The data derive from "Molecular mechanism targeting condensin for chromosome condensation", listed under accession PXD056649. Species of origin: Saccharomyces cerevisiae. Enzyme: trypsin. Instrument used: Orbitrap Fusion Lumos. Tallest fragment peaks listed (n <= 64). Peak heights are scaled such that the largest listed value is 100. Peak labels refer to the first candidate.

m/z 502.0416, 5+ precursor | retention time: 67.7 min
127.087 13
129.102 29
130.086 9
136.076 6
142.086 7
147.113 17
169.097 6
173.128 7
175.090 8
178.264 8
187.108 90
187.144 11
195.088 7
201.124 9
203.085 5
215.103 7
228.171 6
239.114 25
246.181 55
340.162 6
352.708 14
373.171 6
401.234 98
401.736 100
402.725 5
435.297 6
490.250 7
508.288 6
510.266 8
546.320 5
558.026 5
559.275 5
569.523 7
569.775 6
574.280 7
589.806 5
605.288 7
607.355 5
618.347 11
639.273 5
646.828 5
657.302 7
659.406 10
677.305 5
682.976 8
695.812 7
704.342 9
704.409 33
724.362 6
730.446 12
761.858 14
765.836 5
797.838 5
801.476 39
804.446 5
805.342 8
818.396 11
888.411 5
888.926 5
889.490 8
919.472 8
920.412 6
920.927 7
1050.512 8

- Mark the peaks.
  y1 +K 147.11, y2 +V 246.18, y4 +ED 490.25, y5 +K 618.35, y7 +SV 804.45, y7²⁺ 402.73, y8 +D 919.47, y9 +M 1050.51, y10²⁺ +K 589.81, y11²⁺ +N 646.83, y12²⁺ +D 704.34, y13²⁺ +D 761.86, y14²⁺ +L 818.40, b2 +DV 215.10, b7 724.36, y1-H2O 129.10, y1-NH3 130.09, y2-H2O 228.17, a2 187.11, THT internal 340.16, KED internal 373.17

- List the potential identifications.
  DVTHTLGM[+15.9949]LDDNKMDSVKEDVK
Match probability: 99%

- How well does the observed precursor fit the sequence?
  Compared with the calculated m/z (502.0418), the error amounts to -0.4 ppm.